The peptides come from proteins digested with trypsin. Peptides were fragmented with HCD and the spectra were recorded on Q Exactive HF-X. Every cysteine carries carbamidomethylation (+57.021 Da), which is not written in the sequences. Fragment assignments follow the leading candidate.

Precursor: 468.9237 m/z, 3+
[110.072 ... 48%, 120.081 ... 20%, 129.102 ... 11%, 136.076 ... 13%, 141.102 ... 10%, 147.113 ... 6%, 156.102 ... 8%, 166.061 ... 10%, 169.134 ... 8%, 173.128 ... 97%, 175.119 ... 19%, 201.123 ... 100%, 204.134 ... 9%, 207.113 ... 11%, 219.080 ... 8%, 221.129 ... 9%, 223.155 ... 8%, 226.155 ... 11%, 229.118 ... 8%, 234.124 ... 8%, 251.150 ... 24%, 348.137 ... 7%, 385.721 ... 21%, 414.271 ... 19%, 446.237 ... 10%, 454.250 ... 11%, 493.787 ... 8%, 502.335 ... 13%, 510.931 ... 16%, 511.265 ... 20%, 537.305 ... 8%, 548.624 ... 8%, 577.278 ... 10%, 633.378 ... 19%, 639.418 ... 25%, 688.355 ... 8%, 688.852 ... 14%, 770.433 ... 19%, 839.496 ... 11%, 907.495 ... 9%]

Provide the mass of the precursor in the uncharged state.
1403.749 Da, found by subtracting 1.00728 from the m/z and multiplying the difference by 3.

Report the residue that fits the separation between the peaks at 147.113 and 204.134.
Gap of 57.021 observed, consistent with residue mass 57.021 for glycine (G).

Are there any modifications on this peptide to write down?
No, none.

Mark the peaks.
y1: 147.11
y2: 204.13
y4: 414.27
y6: 639.42
y8: 839.50
y9^2+: 493.79
y10^2+: 537.31
b2: 201.12
y1-H2O: 129.10
a2: 173.13
internal MS: 219.08
internal PK: 226.16
F immonium: 120.08

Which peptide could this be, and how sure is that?
SIMSFAEPKPLGK
Probability: 99%

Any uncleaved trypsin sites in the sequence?
None present.